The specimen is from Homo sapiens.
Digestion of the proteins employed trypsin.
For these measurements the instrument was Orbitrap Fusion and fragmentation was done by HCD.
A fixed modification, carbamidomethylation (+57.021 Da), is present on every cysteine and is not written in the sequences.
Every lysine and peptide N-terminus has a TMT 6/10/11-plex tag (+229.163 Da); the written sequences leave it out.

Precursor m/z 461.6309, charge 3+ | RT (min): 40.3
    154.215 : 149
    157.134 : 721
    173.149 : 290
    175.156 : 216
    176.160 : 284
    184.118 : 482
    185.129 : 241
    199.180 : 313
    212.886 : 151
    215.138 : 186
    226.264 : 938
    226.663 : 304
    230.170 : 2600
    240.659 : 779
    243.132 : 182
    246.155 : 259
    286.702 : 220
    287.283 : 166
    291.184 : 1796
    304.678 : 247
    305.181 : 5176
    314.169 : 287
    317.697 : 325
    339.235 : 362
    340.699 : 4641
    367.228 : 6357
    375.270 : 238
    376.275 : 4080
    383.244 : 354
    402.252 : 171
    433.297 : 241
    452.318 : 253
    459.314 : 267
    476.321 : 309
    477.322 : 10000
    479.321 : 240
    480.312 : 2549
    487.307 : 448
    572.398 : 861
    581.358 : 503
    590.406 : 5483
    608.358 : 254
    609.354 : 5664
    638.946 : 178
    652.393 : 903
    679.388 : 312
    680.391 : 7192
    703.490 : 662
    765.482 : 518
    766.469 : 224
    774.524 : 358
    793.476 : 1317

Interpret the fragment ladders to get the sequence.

A neutral mass of 1381.871 Da follows from the precursor at m/z 461.6309 with charge 3+.

Take water plus a proton (19.018) as the start and read the y series from the C-terminus:
y1 376.275: +357.257 = K(+229.16)
y2 477.322: +101.047 = T
y3 590.406: +113.084 = L/I
y4 703.490: +113.084 = L/I
y5 774.524: +71.034 = A
Step from the last y ion to MH+: 608.35 = an unassigned stretch

Starting from a proton (1.007), the b series reads from the N-terminus:
b1 367.228: +366.221 = H with the terminal +229.16
b2 480.312: +113.084 = L/I
b3 609.354: +129.042 = E
b4 680.391: +71.037 = A
b5 793.476: +113.085 = L/I
Delta mass, final b ion to full peptide (MH+ minus water): 571.39 = an unassigned stretch

The peptide that matches is HLEAILTK, with a calculated mass of 1381.870 Da. Caveat: nothing in these steps tells L from I.

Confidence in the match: 99%
Explained peaks: 477.322 is y2+, 680.391 is b4+, 367.228 is b1+, 609.354 is b3+, 590.406 is y3+, 305.181 is b3++, 340.699 is b4++, 376.275 is y1+, 230.170 is intact tag, 480.312 is b2+, 793.476 is b5+, 652.393 is a4+, 572.398 is y3-H2O+, 240.659 is b2++, 157.134 is internal AI-CO, 703.490 is y4+, 765.482 is a5+, 581.358 is a3+, 184.118 is b1++, 339.235 is a1+, 774.524 is y5+, 314.169 is internal LEA, 459.314 is y2-H2O+, 452.318 is a2+, 185.129 is internal AI, 286.702 is y3-H2O++, 215.138 is internal LT, 243.132 is internal LE